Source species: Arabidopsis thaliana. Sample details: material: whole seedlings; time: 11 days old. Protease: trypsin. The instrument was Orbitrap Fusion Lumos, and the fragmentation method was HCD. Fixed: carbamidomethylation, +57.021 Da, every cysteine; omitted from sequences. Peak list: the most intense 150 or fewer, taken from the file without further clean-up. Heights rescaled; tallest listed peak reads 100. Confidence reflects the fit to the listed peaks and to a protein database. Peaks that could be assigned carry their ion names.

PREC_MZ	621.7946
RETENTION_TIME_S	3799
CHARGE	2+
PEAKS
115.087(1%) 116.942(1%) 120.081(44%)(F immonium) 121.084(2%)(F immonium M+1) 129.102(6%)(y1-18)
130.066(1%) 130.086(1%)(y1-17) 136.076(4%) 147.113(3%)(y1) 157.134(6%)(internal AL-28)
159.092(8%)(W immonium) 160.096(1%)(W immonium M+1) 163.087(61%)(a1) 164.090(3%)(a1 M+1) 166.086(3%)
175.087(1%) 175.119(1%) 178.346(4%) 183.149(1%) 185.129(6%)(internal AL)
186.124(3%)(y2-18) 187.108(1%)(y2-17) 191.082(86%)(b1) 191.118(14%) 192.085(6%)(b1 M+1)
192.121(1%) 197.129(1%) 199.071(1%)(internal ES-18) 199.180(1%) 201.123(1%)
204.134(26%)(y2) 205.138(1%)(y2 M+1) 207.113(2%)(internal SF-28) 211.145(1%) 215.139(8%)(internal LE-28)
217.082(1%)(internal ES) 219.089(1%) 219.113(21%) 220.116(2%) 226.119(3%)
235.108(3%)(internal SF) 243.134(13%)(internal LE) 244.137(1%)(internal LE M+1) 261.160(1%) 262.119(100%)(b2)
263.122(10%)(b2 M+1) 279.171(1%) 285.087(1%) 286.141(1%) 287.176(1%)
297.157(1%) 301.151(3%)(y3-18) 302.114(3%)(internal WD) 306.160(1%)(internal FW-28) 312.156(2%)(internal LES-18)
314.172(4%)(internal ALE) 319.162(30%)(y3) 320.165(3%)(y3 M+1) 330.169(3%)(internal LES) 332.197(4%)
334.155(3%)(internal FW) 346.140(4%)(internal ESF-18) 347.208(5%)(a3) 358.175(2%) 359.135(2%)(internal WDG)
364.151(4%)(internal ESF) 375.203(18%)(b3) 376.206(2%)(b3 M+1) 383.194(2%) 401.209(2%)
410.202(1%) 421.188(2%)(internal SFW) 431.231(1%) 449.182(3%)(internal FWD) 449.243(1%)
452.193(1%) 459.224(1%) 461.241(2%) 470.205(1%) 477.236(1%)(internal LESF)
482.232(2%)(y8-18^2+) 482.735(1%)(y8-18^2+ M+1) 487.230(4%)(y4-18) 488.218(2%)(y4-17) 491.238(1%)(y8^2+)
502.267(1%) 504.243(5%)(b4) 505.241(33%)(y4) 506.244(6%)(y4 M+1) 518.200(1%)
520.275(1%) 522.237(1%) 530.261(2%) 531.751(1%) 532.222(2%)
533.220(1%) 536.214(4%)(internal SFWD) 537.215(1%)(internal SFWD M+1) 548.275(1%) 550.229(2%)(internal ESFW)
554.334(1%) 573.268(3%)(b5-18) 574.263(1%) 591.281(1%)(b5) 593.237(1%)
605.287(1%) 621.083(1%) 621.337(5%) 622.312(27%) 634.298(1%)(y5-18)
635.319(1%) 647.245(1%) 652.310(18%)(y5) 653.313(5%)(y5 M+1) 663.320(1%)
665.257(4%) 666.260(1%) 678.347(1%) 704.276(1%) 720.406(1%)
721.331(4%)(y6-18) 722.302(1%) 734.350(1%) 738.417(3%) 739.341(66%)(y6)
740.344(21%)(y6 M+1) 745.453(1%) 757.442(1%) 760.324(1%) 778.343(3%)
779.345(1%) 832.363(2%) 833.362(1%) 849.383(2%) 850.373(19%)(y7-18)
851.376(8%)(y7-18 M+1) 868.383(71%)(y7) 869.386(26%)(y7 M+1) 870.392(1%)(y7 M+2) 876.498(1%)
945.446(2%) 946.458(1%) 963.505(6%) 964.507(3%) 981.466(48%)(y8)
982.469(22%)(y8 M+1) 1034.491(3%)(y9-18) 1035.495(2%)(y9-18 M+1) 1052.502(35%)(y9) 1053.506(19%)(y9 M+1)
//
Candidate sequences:
1. (+43.01)-FALESFWDGK 90%
Formula: C59H79N13O17 | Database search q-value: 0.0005